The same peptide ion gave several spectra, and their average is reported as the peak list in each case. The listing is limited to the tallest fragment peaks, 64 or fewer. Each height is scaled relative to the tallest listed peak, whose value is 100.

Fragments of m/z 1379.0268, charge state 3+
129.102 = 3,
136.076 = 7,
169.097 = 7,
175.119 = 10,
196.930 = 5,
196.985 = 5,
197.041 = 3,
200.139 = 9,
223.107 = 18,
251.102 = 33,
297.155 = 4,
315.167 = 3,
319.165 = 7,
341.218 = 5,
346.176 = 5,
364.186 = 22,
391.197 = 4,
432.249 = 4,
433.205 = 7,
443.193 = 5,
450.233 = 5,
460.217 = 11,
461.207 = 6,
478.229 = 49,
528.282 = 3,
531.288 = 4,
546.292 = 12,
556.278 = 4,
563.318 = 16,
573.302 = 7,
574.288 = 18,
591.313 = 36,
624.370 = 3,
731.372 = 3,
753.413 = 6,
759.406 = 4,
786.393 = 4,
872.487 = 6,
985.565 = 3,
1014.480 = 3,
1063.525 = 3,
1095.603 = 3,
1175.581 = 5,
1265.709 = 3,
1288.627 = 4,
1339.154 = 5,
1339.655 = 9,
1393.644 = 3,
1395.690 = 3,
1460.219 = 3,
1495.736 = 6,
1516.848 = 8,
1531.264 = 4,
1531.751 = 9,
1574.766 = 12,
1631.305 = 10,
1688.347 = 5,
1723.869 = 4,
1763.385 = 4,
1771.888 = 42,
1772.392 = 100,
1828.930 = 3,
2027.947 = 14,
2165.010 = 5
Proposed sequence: SYLNIPAIISAAEITGAVAIHPGYGFLSEN(+0.98)AN(+0.98)FAEQVER (90%)
PTMs: deamidation on N30 and deamidation on N32 | Theoretical neutral mass: 4134.0586 Da | Bonds covered: 10 of 38 | Order taken from the database: S1-Y2, P6-A7, S10-F33, A34-E35, Q36-E38
Fragment annotation:
* 136.076 = immonium Y
* 175.119 = y1
* 223.107 = a2
* 251.102 = b2
* 341.218 = int LNI
* 346.176 = b3-H2O
* 364.186 = b3
* 391.197 = int YLN
* 450.233 = a4
* 460.217 = b4-H2O
* 461.207 = b4-NH3
* 478.229 = b4
* 531.288 = y4
* 563.318 = a5
* 573.302 = b5-H2O
* 574.288 = b5-NH3
* 591.313 = b5
* 731.372 = y6
* 759.406 = b7
* 872.487 = b8
* 985.565 = b9

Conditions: Organism(s): Escherichia coli. Spectra were acquired by HCD fragmentation.